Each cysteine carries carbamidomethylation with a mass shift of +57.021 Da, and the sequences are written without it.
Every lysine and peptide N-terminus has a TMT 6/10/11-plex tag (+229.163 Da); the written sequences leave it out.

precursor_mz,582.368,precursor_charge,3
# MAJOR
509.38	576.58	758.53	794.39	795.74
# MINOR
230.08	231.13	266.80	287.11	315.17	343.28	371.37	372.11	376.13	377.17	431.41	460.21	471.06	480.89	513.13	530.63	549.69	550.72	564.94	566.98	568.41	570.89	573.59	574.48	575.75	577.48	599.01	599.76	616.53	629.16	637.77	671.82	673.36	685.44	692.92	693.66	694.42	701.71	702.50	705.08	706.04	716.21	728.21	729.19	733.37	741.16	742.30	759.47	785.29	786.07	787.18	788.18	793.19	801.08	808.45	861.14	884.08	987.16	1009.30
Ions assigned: 376.13 y(1) +K, 431.41 y(3)++ +QK, 480.89 y(4)++ +V, 509.38 y(5)++ +G, 637.77 y(7)++ +QE, 701.71 y(8)++ +Q, 343.28 b(1) +L, 471.06 b(2) +Q, 728.21 b(4) +QE, 785.29 b(5) +G, 685.44 b(8)++ +VQK, 315.17 a(1), 576.58 parent-H2O+++, 377.17 y(1) M+1, 729.19 b(4) M+1
Peptide: LQQEGVQKK
Probability correct: 99%
PTMs: only the fixed ones
Monoisotopic mass: 1744.0816 Da
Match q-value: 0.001
Source protein: Kinectin (Ktn1, Q61595)
Observed mass: 1744.082 Da

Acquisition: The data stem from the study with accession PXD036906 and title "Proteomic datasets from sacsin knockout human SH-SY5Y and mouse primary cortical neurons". Derived from Mus musculus. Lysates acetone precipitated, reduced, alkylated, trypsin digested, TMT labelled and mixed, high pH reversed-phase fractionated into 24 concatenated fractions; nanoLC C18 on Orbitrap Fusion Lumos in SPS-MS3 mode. Cleavage enzyme: trypsin. Fragmentation: CID. Expect fragment mass errors of up to 0.5 m/z.